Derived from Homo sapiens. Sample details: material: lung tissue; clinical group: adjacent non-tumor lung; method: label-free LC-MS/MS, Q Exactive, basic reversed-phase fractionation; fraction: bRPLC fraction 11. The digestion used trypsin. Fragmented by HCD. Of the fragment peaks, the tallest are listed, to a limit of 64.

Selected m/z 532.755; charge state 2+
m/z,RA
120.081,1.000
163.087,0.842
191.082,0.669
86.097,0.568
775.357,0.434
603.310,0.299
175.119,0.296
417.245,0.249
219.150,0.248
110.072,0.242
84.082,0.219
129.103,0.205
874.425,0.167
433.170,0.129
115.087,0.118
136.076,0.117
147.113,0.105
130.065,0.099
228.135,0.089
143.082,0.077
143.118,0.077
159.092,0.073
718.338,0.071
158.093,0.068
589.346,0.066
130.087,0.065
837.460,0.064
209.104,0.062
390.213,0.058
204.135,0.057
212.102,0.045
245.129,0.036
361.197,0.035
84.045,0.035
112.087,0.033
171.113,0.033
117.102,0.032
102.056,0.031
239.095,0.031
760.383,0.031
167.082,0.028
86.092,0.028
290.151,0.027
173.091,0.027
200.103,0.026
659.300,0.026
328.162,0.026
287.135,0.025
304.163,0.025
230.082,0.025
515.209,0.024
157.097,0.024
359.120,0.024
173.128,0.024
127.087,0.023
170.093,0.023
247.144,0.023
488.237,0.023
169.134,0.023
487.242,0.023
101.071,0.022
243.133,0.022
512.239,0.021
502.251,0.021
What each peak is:
imm E-H2O: 84.045
imm L/I: 86.097
imm E: 102.056
imm R-NH3: 112.087
imm F: 120.081
int. VG-CO: 129.103
int. VG: 157.097
y(1)-NH3: 158.093
a(1): 163.087
y(1): 175.119
b(1): 191.082
int. LE: 243.133
y(2)-NH3: 287.135
b(2): 290.151
y(2): 304.163
int. GDAD: 359.120
y(3): 417.245
y(5): 603.310
y(6): 718.338
y(7): 775.357
y(8): 874.425
Top candidate: [Carbamyl]-FVGDADLER
Confidence: 99%
Alternatives: none found
Elemental formula: C45H69N13O17
Bond coverage: 7 of 8
Protein's organism: Homo sapiens
Order taken from the database: A5-D6